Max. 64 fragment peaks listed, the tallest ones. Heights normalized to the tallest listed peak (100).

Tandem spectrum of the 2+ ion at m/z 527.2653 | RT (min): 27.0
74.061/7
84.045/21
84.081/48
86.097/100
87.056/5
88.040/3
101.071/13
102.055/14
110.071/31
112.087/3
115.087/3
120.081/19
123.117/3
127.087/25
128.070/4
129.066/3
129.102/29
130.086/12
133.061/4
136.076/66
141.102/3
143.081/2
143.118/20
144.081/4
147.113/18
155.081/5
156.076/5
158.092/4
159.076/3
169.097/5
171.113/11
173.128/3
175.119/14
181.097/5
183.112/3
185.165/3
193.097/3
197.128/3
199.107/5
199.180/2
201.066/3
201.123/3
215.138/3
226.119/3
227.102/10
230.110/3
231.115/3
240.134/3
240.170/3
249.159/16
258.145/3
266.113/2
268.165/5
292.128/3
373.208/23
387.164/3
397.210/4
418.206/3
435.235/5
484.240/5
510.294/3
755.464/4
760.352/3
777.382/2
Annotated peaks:
| m/z | ion |
|---|---|
| 147.113 | y1 |
| 373.208 | y3 |
| 777.382 | y6 |
| 129.102 | y1-H2O |
| 130.086 | y1-NH3 |
| 258.145 | y2-H2O |
| 484.240 | y4-H2O |
| 760.352 | b6-H2O |
| 249.159 | a2 |
| 199.107 | int EP-CO |
| 227.102 | int EP |
| 292.128 | int YQ |
| 84.045 | Imm-E-H2O |
| 84.081 | Imm-K-NH3 |
| 86.097 | Imm-L/I |
| 101.071 | Imm-Q |
| 102.055 | Imm-E |
| 120.081 | Imm-F |
| 136.076 | Imm-Y |
Candidate peptides:
  LYQFEPEK [90%]
PTMs: none; Elemental formula: C50H72N10O15; Calculated mass: 1052.5179 Da; Precursor error: -1.7 ppm; Bonds covered: 3 of 7; Order not shown by the fragments: L1-Y2, Q3-E5, P6-E7

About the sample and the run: The sample was digested using trypsin. Fragmented by HCD.